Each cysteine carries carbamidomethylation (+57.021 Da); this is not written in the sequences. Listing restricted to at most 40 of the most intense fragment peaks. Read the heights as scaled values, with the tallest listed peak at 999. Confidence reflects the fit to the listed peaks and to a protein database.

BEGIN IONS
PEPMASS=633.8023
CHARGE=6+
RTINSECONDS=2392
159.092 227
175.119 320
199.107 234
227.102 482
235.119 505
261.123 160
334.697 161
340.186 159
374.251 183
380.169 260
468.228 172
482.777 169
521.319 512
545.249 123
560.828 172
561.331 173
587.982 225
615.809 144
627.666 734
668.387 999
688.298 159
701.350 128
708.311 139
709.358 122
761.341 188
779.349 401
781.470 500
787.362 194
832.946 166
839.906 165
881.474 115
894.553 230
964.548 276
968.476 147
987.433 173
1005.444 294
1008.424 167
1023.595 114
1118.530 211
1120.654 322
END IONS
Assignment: TPEVTCVVVDVSHEDPEVQFNWYVDGVEVHNAK, probability 60%
Observed mass: 3796.770 Da
What each peak is:
ion	m/z
y9	968.48
y11++	615.81
b2	199.11
b6	688.30
b7	787.36
imm(W)	159.09
Probably co-isolated: HPYFYAPELLFFAKR/3 at m/z 633.67, with y1 175.12, b2 235.12, y3 374.25, y4 521.32, b4 545.25, y5 668.39, b5 708.31, b6 779.35, y6 781.47, y7 894.55, b8 1005.44, y8 1023.60, b9 1118.53, y9 1120.65

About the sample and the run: Conditions of this sample: material: plasma. Protein cleavage by trypsin. Method used for fragmentation: HCD.